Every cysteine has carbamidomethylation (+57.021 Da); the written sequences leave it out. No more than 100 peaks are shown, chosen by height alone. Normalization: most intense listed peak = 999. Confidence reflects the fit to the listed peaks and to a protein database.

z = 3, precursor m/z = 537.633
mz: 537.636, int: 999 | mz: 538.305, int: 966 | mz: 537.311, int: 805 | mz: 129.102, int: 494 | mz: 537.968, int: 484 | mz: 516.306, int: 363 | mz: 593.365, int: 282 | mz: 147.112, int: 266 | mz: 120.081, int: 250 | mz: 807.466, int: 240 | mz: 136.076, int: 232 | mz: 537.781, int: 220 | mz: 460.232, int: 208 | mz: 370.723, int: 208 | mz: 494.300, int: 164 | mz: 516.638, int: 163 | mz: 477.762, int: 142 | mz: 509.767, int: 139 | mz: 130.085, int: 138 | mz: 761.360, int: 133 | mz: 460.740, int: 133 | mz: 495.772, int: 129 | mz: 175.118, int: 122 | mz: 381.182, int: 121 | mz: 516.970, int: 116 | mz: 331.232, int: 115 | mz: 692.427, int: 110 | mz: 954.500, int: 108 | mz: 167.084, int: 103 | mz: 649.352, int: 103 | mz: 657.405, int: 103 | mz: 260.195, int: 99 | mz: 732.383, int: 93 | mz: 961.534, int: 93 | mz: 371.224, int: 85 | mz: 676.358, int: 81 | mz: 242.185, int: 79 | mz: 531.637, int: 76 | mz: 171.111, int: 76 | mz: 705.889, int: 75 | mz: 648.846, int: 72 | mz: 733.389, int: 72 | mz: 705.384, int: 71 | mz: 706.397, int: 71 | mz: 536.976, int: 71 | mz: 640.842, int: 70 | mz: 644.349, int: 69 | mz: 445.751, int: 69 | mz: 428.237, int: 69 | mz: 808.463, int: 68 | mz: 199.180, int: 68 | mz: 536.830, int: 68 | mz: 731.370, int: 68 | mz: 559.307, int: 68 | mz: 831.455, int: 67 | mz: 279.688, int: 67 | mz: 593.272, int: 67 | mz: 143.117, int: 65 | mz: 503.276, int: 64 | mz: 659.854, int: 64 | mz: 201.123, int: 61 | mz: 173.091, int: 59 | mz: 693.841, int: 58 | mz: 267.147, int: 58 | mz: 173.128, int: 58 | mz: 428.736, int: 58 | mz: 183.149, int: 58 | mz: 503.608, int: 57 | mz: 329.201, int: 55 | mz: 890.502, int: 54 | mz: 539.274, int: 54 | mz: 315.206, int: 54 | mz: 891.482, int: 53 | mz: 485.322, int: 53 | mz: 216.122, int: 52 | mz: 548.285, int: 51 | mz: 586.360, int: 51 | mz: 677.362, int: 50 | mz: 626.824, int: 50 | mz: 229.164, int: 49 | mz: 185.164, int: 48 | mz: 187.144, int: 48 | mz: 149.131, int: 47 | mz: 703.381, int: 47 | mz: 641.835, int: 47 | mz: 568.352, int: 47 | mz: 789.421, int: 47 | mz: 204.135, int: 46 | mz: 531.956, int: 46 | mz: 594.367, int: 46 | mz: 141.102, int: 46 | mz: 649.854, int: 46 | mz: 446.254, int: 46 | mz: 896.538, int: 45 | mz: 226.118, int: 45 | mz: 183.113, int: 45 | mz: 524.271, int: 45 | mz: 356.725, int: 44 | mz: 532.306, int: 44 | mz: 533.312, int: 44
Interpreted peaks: 129.10 y1-H2O | 130.09 y1-NH3 | 136.08 imm. Y | 147.11 y1 | 242.19 y2-H2O | 260.20 y2 | 329.20 b6++ | 331.23 y3 | 460.23 b8++ | 485.32 b4 | 494.30 y4 | 509.77 b9++ | 516.31 parent-CH4SO+++ | 516.64 parent-CH4SO+++ 13C | 516.97 parent-CH4SO+++ 13C2 | 531.64 parent-H2O+++ | 531.96 parent-NH3+++ | 537.64 parent+++ | 537.97 parent+++ 13C | 559.31 b10++ | 568.35 b5-H2O | 586.36 b5 | 593.37 y5 | 594.37 y5 13C | 640.84 b11++ | 657.41 b6 | 676.36 b12++ | 692.43 y6 | 807.47 y7 | 808.46 y7 13C | 890.50 y8-CH4SO | 954.50 y8 | 961.53 y9-CH4SO
Match: RKTVTAM(ox)DVVYALK
P(correct): 0.99
Monoisotopic mass: 1609.8862 Da | Bonds covered: 10 of 13 | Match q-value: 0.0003 | Protein match: Histone H4 (H4C1, P62805) | Residues: 79-92 | Protein's organism: Homo sapiens | Precursor neutral mass: 1609.877 Da | Order taken from the database: R1-V4

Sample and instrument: Sample organism: Homo sapiens. Protease for the digest: trypsin. Fragmentation was carried out by HCD, with Orbitrap Fusion Lumos as the instrument.